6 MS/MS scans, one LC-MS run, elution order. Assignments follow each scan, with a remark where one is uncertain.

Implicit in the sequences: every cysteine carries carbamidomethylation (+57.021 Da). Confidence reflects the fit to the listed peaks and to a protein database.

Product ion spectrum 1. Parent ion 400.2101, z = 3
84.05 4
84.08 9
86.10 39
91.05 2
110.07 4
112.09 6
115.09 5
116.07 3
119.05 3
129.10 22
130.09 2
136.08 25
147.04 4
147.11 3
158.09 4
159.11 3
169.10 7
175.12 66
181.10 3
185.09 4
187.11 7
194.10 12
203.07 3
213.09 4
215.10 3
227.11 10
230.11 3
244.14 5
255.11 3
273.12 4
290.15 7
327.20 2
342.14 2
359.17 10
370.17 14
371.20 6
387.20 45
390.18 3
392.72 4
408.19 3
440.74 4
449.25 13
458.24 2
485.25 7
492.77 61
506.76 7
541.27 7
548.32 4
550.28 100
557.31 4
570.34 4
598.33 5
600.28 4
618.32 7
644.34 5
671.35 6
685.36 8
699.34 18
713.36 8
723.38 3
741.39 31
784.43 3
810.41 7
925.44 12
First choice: VSS(+27.99)RPSGIPDR
Confidence: 45%
Alternatives: VS(+27.99)SRPSGIPDR (40%)
Annotation, assuming the first: 86.10 [imm(L/I)], 112.09 [imm(R-NH3)], 158.09 [y1-NH3], 159.11 [a2], 169.10 [b2-H2O], 175.12 [y1], 185.09 [int PS], 187.11 [b2], 194.10 [y3^2], 203.07 [int SS(+27.99)], 213.09 [int PD], 273.12 [y2-NH3], 290.15 [y2], 359.17 [int SS(+27.99)R], 370.17 [y3-NH3], 371.20 [y7^2], 387.20 [y3], 440.74 [y8-NH3^2], 449.25 [y8^2], 458.24 [b4], 506.76 [y9^2], 541.27 [y10-H2O^2], 550.28 [y10^2], 557.31 [y5], 644.34 [y6], 671.35 [a7], 699.34 [b7], 723.38 [y7-H2O], 741.39 [y7]

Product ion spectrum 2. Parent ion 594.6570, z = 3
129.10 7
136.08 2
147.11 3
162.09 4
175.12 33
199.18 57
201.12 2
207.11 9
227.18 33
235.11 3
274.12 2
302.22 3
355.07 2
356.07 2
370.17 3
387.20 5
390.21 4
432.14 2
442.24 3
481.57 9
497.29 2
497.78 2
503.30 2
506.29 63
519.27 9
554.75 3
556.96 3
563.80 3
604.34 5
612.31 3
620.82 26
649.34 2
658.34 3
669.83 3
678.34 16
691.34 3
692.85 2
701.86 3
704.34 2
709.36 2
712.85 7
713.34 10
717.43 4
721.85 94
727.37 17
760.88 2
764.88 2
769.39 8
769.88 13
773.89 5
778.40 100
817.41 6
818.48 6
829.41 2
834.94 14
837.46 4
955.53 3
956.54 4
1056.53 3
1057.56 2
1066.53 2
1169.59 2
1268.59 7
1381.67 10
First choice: LLISDNDKRPSGVPDR
Confidence: 75%
Alternatives: none
Annotation: 175.12 [y1], 199.18 [a2], 201.12 [int IS], 227.18 [b2], 370.17 [y3-NH3], 387.20 [y3], 432.14 [int SDND], 442.24 [y8^2], 481.57 [y13^3], 497.29 [y9-H2O^2], 497.78 [y9-NH3^2], 506.29 [y9^2], 519.27 [y14^3], 556.96 [y15^3], 563.80 [y10^2], 612.31 [y6-H2O], 620.82 [y11^2], 669.83 [y12-NH3^2], 678.34 [y12^2], 709.36 [y7-H2O], 712.85 [y13-H2O^2], 713.34 [y13-NH3^2], 721.85 [y13^2], 727.37 [y7], 769.39 [y14-H2O^2], 769.88 [y14-NH3^2], 778.40 [y14^2], 834.94 [y15^2]

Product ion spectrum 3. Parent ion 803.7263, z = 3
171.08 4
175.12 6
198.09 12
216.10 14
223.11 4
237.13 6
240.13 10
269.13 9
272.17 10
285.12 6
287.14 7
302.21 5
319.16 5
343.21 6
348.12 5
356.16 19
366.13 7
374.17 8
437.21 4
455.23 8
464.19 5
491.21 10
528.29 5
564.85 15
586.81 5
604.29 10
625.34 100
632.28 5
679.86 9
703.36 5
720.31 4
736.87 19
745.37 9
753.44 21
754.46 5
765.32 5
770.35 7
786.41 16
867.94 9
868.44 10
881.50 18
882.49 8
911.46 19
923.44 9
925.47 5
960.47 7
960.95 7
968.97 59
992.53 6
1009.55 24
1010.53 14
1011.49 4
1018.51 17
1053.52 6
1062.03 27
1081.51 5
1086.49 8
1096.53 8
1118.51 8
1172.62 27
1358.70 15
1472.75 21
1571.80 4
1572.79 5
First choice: ASQSVS(+27.99)SYVNWYQQKPGQAPR
Confidence: 75%
Alternatives: ASQSVSS(+27.99)YVNWYQQKPGQAPR (15%)
Annotation, assuming the first: 175.12 [y1], 198.09 [int SQ-H2O], 216.10 [int SQ], 269.13 [b3-H2O], 272.17 [y2], 287.14 [b3], 343.21 [y3], 348.12 [int S(+27.99)SY-H2O], 356.16 [b4-H2O], 366.13 [int S(+27.99)SY], 374.17 [b4], 455.23 [b5-H2O], 464.19 [int NWY], 528.29 [y5], 586.81 [y10^2], 625.34 [y6], 679.86 [y11^2], 736.87 [y12^2], 753.44 [y7], 786.41 [y13^2], 867.94 [y14^2], 881.50 [y8], 911.46 [y15^2], 960.47 [y16-NH3^2], 960.95 [b17-H2O^2], 968.97 [y16^2], 992.53 [y9-NH3], 1009.55 [y9], 1018.51 [y17^2], 1053.52 [y18-NH3^2], 1062.03 [y18^2], 1172.62 [y10], 1358.70 [y11], 1472.75 [y12], 1571.80 [y13], 1572.79 [y13 13C]

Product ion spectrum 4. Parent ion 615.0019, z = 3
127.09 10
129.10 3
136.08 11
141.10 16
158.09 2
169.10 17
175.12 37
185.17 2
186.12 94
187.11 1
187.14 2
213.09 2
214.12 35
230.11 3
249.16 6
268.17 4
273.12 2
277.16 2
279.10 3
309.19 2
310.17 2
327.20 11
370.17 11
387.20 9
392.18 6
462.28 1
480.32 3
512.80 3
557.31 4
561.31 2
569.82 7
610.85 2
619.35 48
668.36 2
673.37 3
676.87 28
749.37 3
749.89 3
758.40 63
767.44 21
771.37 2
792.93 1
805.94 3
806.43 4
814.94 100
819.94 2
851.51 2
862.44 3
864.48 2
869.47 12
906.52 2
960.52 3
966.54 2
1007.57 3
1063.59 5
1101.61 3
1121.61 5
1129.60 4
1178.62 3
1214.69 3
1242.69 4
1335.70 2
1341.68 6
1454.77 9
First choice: unassigned

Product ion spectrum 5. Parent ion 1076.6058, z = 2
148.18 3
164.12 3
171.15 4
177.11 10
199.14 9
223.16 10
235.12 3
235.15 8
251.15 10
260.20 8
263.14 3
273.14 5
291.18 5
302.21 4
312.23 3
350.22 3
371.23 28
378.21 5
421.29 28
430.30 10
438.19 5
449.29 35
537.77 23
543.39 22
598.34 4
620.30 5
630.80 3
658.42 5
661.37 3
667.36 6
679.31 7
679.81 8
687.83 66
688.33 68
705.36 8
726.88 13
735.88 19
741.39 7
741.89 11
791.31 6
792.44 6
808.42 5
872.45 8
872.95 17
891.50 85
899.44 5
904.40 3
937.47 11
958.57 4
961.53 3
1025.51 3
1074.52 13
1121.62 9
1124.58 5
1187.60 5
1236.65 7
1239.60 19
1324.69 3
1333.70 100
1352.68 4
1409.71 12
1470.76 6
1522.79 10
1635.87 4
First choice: IEKVVLHPDYSNVDIGLIK
Confidence: 99%
Alternatives: none
Elemental formula: C99H162N24O29 | Mass error: +1.4 ppm | Explained intensity: 44% | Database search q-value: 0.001 | Termini: one end was not made by the enzyme | Order not shown by the fragments: I1-K3, V4-L6, S11-V13, G16-L17, I18-K19
Annotation: 260.20 [y2], 312.23 [int VVL], 350.22 [int VLH], 371.23 [b3], 430.30 [y4], 449.29 [int VVLH], 543.39 [y5], 658.42 [y6], 667.36 [y12^2], 726.88 [y13-H2O^2], 735.88 [y13^2], 891.50 [y16^2], 958.57 [y9], 1121.62 [y10], 1236.65 [y11], 1333.70 [y12], 1470.76 [y13]

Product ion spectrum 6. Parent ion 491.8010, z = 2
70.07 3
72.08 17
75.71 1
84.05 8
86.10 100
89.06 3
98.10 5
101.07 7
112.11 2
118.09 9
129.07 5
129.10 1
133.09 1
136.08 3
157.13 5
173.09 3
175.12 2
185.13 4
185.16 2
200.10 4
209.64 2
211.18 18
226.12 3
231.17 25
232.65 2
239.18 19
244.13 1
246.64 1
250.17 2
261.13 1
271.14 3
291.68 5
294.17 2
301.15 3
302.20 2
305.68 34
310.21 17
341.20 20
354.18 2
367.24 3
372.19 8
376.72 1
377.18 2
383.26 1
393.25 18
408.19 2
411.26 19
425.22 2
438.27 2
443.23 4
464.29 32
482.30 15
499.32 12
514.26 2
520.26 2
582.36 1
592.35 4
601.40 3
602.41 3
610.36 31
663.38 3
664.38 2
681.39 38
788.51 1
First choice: (+26.02)-LVATAQAALV
Confidence: 90%
Alternatives: none
Mass error: +1.6 ppm | Explained intensity: 75% | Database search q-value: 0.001 | Order not shown by the fragments: L1-V2
Annotation: 72.08 [imm(V)], 84.05 [imm(Q-NH3)], 86.10 [imm(L/I)], 101.07 [imm(Q)], 112.11 [a1], 118.09 [y1], 157.13 [int AL-CO], 173.09 [int AT], 185.13 [int AL], 200.10 [int AQ], 211.18 [a2], 226.12 [int ATA-H2O], 231.17 [y2], 239.18 [b2], 244.13 [int ATA], 271.14 [int AQA], 301.15 [int TAQ], 302.20 [y3], 310.21 [b3], 372.19 [int ATAQ], 383.26 [a4], 393.25 [b4-H2O], 411.26 [b4], 464.29 [b5-H2O], 482.30 [b5], 582.36 [a6], 592.35 [b6-H2O], 610.36 [b6], 663.38 [b7-H2O], 681.39 [b7]

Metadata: The sample was obtained from Ursus arctos arctos. EDTA plasma denatured with deoxycholate, reduced, alkylated, 50K MWCO filtration, permeate trypsin digested, StageTip desalted; nanoLC (C18, 60 min gradient) Q Exactive HF, data-dependent top-20 HCD, positive mode. The sample: material: blood plasma (EDTA); extract: 50K MWCO filter permeate. Proteins were subjected to digestion with trypsin. Fragmentation: HCD; instrument: Q Exactive HF.